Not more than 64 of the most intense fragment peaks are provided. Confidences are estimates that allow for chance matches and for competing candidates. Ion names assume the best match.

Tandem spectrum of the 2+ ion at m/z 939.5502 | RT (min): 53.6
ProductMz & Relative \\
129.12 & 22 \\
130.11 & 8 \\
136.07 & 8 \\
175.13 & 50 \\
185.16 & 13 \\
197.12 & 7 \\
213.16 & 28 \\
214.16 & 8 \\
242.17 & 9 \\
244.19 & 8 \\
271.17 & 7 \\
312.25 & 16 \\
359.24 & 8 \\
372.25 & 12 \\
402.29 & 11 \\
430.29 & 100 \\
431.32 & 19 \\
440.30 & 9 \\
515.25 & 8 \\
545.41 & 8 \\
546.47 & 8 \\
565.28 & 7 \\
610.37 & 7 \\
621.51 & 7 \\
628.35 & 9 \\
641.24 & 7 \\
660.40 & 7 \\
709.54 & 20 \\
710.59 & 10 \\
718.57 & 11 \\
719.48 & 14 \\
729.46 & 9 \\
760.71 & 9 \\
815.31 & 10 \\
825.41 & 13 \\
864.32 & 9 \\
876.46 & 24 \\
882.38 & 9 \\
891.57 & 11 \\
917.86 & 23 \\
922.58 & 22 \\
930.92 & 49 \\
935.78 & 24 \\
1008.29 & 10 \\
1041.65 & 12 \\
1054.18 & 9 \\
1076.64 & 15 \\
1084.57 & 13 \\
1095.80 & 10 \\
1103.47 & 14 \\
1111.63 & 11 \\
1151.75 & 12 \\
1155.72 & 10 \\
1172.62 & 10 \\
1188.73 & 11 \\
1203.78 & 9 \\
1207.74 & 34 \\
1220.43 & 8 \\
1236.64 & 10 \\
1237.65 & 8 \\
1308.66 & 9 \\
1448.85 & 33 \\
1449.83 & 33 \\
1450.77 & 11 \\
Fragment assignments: 175.13: y1, 185.16: a2, 213.16: b2, 271.17: y2-NH3, 312.25: b3, 359.24: y3, 430.29: y4, 431.32: y4 isotope, 545.41: y5, 641.24: y6-NH3, 718.57: y14-H2O++, 729.46: y7, 930.92: precursor-H2O++, 1203.78: b12-NH3, 1207.74: y11-NH3, 1448.85: b14, 1449.83: b14 isotope
Candidate: VLVLGATNRPQALDAALR
How sure: fairly confident
PTMs: none
Chemical formula: C82H144N26O24
Theoretical neutral mass: 1877.0847 Da
Precursor mass error: +0.6 ppm
Cleavages seen: 7 of 17
Protein's organism: Mus musculus
Order not fixed by the main ion series: V1-L2, L4-Q11, A12-L13, A16-L17

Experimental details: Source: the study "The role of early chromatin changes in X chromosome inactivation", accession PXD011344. Taxon: Mus musculus. Sample details: strain: TX1072 female embryonic stem cell line or derived clone; material: embryonic stem cell nuclear extract; extract: anti-FLAG immunoprecipitation, on-bead digest. enzyme=trypsin. Acquired on Orbitrap Fusion with HCD. Fragment tolerance: 0.5 m/z.